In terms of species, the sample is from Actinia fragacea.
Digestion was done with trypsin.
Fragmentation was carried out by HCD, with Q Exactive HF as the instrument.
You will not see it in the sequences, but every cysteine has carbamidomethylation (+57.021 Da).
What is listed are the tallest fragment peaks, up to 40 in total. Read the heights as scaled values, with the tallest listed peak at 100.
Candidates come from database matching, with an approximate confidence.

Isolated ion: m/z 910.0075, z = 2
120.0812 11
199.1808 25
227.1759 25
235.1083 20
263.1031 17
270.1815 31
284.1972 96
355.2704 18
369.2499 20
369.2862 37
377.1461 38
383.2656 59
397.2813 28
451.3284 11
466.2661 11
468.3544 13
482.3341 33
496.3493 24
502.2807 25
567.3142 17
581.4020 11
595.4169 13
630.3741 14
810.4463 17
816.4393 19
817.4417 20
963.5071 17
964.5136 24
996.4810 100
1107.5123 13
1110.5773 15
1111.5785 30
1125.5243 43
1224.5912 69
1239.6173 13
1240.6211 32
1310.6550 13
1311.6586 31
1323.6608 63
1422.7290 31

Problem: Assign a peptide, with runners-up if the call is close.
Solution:
1. ILGLVVVEPCTATATFK: 99%

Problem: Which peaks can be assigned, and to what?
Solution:
y4+ 466.27
y5+ 567.31
y9+ 996.48
y10+ 1125.52
y11+ 1224.59
y12+ 1323.66
y13+ 1422.73
b2+ 227.18
b3+ 284.20
b4+ 397.28
b5+ 496.35
b6+ 595.42
y10-H2O+ 1107.51
a2+ 199.18
a4+ 369.29
a5+ 468.35
int GLV 270.18
int GLVV 369.25
int LGLV 383.27
imm F 120.08
Further peaks fit a co-eluting peptide: DFNMAEFFGEKPVMR [z=2] - b2+ 263.10, b3+ 377.15, y4+ 502.28, y5+ 630.37, y7+ 816.44, y8+ 963.51, y9+ 1110.58, y10+ 1239.62, y11+ 1310.66